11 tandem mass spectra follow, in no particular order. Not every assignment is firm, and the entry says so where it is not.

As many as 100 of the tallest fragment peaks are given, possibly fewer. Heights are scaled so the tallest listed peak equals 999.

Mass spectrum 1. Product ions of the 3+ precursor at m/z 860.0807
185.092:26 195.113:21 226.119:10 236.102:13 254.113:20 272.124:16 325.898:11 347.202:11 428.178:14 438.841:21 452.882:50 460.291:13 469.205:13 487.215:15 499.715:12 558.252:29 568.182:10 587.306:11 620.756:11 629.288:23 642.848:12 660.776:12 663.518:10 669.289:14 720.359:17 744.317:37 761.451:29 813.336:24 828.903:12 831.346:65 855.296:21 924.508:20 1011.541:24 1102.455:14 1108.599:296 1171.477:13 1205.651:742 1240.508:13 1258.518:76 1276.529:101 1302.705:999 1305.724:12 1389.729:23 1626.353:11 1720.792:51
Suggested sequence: GDDKAAADSPSSSSPPPSYSTILATR
Confidence in the match: high
Modified residues: none | Chemical formula: C108H172N30O43 | Calculated mass: 2577.2195 Da | Precursor mass error: +0.3 ppm | Bonds covered: 15 of 25 | Taxon: Nitrososphaera viennensis
Matched peaks: 347.202 (y3), 460.291 (y4), 761.451 (y7), 924.508 (y8), 1011.541 (y9), 1108.599 (y10), 1205.651 (y11), 1302.705 (y12), 1389.729 (y13), 487.215 (b5), 558.252 (b6), 629.288 (b7), 744.317 (b8), 831.346 (b9), 1102.455 (b12), 1276.529 (b14), 642.848 (y12-H2O++), 469.205 (b5-H2O), 813.336 (b9-H2O), 1171.477 (b13-H2O), 1258.518 (b14-H2O), 185.092 (SP internal), 195.113 (PP internal), 254.113 (SPS-H2O internal), 272.124 (SPS internal)

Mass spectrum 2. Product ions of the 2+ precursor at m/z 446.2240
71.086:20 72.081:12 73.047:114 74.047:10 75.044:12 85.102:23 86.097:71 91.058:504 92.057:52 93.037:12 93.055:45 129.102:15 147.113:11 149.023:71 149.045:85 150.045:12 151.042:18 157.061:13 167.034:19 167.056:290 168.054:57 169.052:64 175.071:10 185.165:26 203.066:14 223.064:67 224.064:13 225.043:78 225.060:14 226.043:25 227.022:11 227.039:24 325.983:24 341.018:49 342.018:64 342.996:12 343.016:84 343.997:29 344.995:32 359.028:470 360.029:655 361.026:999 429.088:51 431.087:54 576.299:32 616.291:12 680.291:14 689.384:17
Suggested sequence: SDITQAEK
Confidence in the match: fairly high
Modified residues: none | Chemical formula: C36H62N10O16 | Calculated mass: 890.4345 Da | Precursor mass error: -1.2 ppm | Bonds covered: 4 of 7 | Taxon: Nitrososphaera viennensis
Matched peaks: 147.113 (y1), 576.299 (y5), 689.384 (y6), 203.066 (b2), 616.291 (b6), 129.102 (y1-H2O), 175.071 (a2), 86.097 (imm. L/I)

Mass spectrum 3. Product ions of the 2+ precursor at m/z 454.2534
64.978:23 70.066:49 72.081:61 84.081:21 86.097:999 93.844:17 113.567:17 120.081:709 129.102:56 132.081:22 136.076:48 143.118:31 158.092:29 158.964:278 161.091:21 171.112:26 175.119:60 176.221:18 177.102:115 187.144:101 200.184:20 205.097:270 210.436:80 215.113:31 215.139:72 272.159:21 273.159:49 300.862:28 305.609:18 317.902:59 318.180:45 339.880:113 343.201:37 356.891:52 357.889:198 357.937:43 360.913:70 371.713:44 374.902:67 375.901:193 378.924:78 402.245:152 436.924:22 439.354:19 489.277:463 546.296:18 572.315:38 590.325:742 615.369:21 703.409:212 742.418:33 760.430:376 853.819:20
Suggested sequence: FGLTSGLGR
Confidence in the match: high
Modified residues: none | Chemical formula: C40H66N12O12 | Calculated mass: 906.4923 Da | Precursor mass error: -0.1 ppm | Bonds covered: 6 of 8 | Taxon: Nitrososphaera viennensis
Matched peaks: 175.119 (y1), 402.245 (y4), 489.277 (y5), 590.325 (y6), 703.409 (y7), 760.430 (y8), 205.097 (b2), 318.180 (b3), 158.092 (y1-NH3), 215.113 (y2-NH3), 572.315 (y6-H2O), 343.201 (y7-H2O++), 742.418 (y8-H2O), 371.713 (y8-H2O++), 177.102 (a2), 143.118 (GL-CO internal), 171.112 (GL internal), 187.144 (LT-CO internal), 215.139 (LT internal), 272.159 (GLT internal), 86.097 (imm. L/I), 120.081 (imm. F)

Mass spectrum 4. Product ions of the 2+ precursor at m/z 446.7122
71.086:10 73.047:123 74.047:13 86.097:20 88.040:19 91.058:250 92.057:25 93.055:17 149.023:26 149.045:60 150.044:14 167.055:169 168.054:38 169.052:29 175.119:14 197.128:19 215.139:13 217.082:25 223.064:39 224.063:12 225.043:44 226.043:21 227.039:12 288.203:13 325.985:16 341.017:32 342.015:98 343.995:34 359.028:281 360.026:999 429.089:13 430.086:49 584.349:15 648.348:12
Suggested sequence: DENM[Oxidation]VLR
Confidence in the match: fairly high
Modified residues: oxidation on M4 | Chemical formula: C35H61N11O14S | Calculated mass: 891.4120 Da | Precursor mass error: -2.4 ppm | Bonds covered: 3 of 6 | Taxon: Nitrososphaera viennensis
Matched peaks: 175.119 (y1), 288.203 (y2), 648.348 (y5), 584.349 (y5-CH4SO), 88.040 (a1), 217.082 (a2), 86.097 (imm. L/I)

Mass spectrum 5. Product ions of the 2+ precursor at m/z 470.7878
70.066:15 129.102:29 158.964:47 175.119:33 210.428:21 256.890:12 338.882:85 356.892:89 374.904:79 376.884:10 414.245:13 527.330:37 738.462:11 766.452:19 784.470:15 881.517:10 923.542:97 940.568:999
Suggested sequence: RKEPVGVR
Confidence in the match: fairly high
Modified residues: none | Chemical formula: C40H73N15O11 | Calculated mass: 939.5614 Da | Precursor mass error: -0.4 ppm | Bonds covered: 3 of 7 | Taxon: Nitrososphaera viennensis
Matched peaks: 175.119 (y1), 527.330 (y5), 784.470 (y7), 414.245 (b3), 766.452 (b7), 738.462 (a7), 940.568 (prec), 70.066 (imm. P)

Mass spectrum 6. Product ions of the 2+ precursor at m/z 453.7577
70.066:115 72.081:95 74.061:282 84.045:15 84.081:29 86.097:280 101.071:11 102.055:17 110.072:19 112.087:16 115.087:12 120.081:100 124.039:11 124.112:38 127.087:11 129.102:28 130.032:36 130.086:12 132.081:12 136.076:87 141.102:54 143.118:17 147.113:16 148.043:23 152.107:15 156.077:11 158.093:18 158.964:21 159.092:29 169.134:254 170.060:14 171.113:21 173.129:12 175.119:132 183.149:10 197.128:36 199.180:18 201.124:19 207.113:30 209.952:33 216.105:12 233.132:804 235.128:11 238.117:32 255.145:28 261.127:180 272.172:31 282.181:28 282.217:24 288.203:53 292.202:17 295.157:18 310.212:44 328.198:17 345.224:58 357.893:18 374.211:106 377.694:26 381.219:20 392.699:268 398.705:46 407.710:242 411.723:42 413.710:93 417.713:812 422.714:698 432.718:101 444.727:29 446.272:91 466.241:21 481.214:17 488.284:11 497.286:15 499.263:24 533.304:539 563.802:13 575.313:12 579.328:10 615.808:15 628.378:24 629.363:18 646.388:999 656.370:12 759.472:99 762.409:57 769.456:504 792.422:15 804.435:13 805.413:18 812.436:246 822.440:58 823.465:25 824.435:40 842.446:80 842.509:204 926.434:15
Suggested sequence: M[Oxidation]ILSTGIR
Confidence in the match: high
Modified residues: oxidation on M1 | Chemical formula: C38H71N11O12S | Calculated mass: 905.5004 Da | Precursor mass error: +0.5 ppm | Bonds covered: 7 of 7 | Taxon: Nitrososphaera viennensis
Matched peaks: 175.119 (y1), 288.203 (y2), 345.224 (y3), 446.272 (y4), 533.304 (y5), 646.388 (y6), 759.472 (y7), 261.127 (b2), 374.211 (b3), 158.093 (y1-NH3), 328.198 (y3-NH3), 628.378 (y6-H2O), 629.363 (y6-NH3), 197.128 (b2-CH4SO), 310.212 (b3-CH4SO), 233.132 (a2), 74.061 (imm. T), 86.097 (imm. L/I), 112.087 (imm. R-NH3)

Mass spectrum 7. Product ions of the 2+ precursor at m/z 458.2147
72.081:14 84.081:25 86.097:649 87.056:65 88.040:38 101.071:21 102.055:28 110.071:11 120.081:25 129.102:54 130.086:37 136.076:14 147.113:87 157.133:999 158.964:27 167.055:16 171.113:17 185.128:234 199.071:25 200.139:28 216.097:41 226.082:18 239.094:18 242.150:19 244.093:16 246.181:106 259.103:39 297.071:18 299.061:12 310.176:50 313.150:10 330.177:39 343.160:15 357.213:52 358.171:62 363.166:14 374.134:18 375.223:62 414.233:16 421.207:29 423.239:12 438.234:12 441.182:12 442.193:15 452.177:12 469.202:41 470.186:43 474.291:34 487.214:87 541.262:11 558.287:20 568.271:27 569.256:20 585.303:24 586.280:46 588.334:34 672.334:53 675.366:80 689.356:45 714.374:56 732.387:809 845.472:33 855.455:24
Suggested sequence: NESFQYK
Confidence in the match: fairly high
Modified residues: none | Chemical formula: C41H58N10O14 | Calculated mass: 914.4134 Da | Precursor mass error: +1.6 ppm | Bonds covered: 5 of 6 | Taxon: Nitrososphaera viennensis
Matched peaks: 147.113 (y1), 310.176 (y2), 438.234 (y3), 585.303 (y4), 672.334 (y5), 244.093 (b2), 129.102 (y1-H2O), 130.086 (y1-NH3), 421.207 (y3-NH3), 568.271 (y4-NH3), 226.082 (b2-H2O), 87.056 (a1), 216.097 (a2), 84.081 (imm. K-NH3), 101.071 (imm. Q), 102.055 (imm. E), 120.081 (imm. F), 136.076 (imm. Y)

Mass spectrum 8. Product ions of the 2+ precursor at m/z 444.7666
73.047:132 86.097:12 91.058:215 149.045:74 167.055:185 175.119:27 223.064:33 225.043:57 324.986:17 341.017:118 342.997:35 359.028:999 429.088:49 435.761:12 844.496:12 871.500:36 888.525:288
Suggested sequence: REITTLR
Confidence in the match: low
Matched peaks: 175.119 (y1), 435.761 (prec-H2O++), 888.525 (prec), 86.097 (imm. L/I)

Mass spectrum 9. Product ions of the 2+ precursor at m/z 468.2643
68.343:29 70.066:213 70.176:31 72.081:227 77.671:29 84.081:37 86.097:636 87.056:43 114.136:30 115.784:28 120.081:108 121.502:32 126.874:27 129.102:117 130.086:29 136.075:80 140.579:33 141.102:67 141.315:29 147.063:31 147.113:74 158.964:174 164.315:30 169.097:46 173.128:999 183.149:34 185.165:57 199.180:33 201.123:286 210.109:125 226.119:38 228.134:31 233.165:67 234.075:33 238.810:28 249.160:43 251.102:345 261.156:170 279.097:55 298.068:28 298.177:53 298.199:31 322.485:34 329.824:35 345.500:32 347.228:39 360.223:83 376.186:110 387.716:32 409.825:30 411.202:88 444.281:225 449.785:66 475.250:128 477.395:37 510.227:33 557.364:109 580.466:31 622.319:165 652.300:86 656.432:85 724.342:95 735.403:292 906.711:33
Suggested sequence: SLLFDVNK
Confidence in the match: high
Modified residues: none | Chemical formula: C43H70N10O13 | Calculated mass: 934.5124 Da | Precursor mass error: +1.8 ppm | Bonds covered: 6 of 7 | Taxon: Nitrososphaera viennensis
Matched peaks: 147.113 (y1), 261.156 (y2), 360.223 (y3), 475.250 (y4), 622.319 (y5), 735.403 (y6), 201.123 (b2), 129.102 (y1-H2O), 130.086 (y1-NH3), 173.128 (a2), 376.186 (LFD internal), 72.081 (imm. V), 84.081 (imm. K-NH3), 86.097 (imm. L/I), 87.056 (imm. N), 120.081 (imm. F)

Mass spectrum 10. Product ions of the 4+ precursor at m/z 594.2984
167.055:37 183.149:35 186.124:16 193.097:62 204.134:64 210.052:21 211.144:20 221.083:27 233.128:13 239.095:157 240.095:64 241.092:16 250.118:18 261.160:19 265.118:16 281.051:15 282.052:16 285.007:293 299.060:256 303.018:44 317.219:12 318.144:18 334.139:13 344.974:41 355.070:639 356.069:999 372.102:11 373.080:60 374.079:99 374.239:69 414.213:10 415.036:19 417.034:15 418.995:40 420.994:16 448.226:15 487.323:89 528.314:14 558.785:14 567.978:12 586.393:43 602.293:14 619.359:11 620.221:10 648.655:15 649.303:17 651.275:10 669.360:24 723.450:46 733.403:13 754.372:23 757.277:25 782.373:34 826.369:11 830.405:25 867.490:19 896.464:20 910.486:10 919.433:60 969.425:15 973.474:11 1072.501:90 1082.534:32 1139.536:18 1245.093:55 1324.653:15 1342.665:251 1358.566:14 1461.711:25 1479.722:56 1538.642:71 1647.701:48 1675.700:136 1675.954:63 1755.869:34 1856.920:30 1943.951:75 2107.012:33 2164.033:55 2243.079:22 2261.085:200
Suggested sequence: LPGYSTYLHPYDEDHVIGIGK
Confidence in the match: high
Modified residues: none | Chemical formula: C110H160N26O33 | Calculated mass: 2373.1641 Da | Precursor mass error: +0.2 ppm | Bonds covered: 15 of 20 | Taxon: Nitrososphaera viennensis
Matched peaks: 204.134 (y2), 317.219 (y3), 374.239 (y4), 487.323 (y5), 586.393 (y6), 723.450 (y7), 1342.665 (y12), 448.226 (y12+++), 1479.722 (y13), 1755.869 (y15), 1856.920 (y16), 1943.951 (y17), 648.655 (y17+++), 2107.012 (y18), 2164.033 (y19), 2261.085 (y20), 754.372 (y20+++), 211.144 (b2), 782.373 (b7), 826.369 (b14++), 186.124 (y2-H2O), 1324.653 (y12-H2O), 1461.711 (y13-H2O), 2243.079 (y20-H2O), 183.149 (a2), 318.144 (PGY internal), 414.213 (YLH internal), 620.221 (PYDED internal), 757.277 (PYDEDH internal)

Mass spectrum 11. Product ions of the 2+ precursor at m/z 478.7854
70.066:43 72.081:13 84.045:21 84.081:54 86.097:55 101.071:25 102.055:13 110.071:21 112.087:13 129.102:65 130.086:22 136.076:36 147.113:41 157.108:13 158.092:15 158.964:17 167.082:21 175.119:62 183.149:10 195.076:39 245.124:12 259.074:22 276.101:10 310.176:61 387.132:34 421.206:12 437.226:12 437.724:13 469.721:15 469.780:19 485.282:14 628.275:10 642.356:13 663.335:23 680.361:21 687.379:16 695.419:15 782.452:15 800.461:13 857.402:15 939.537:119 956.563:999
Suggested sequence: RIQSPLSR
Confidence in the match: fairly high
Modified residues: none | Chemical formula: C40H73N15O12 | Calculated mass: 955.5563 Da | Precursor mass error: -0.1 ppm | Bonds covered: 5 of 7 | Taxon: Nitrososphaera viennensis
Matched peaks: 175.119 (y1), 687.379 (y6), 800.461 (y7), 485.282 (b4), 695.419 (b6), 782.452 (b7), 157.108 (y1-H2O), 158.092 (y1-NH3), 245.124 (y2-NH3), 469.780 (prec-H2O++), 956.563 (prec), 70.066 (imm. P), 84.045 (imm. Q-NH3), 86.097 (imm. L/I), 101.071 (imm. Q), 112.087 (imm. R-NH3)

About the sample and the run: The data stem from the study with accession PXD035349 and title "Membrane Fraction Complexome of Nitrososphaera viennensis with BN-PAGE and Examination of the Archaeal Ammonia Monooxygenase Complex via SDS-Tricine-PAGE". Sample from Nitrososphaera viennensis EN76. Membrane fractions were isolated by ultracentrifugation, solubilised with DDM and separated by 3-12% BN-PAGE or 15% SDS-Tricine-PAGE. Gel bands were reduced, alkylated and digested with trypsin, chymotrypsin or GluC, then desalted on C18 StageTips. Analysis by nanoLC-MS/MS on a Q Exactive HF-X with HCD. Proteolytic enzyme: trypsin. Fragments with a clear isotope pattern were recalculated as singly charged ions.